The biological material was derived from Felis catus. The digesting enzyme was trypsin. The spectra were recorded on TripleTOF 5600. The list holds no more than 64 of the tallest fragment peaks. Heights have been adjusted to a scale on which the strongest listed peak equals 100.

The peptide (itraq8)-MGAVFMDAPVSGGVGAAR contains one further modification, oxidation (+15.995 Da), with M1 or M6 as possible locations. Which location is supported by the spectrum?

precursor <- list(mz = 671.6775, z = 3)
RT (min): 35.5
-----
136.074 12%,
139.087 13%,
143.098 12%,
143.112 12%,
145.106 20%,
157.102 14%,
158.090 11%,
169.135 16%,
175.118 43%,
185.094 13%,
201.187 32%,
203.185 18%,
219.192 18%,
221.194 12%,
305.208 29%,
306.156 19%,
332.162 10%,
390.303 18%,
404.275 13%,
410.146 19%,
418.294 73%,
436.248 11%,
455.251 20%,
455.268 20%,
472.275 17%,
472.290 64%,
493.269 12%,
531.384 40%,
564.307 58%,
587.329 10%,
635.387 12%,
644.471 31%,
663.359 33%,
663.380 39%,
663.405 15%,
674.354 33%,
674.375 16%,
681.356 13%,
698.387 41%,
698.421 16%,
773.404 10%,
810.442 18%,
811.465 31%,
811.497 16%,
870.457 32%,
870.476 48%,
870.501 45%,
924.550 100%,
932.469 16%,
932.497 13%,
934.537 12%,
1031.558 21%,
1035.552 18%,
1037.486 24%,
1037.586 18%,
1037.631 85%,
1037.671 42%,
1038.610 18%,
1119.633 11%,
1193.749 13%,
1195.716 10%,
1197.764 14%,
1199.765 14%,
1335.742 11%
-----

Checked against b3+ at 564.307, b4+ at 663.380 and b5+ at 810.442: M6 fits, no fit for M1. The answer is M6, corresponding to (itraq8)-MGAVFM(ox)DAPVSGGVGAAR.

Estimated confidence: 0.99
Peak assignments:
158.090	y1-NH3+
175.118	y1+
305.208	whole tag
436.248	b1+
493.269	b2+
564.307	b3+
587.329	y7+
663.380	b4+
674.354	y8+
810.442	b5+
870.476	y10+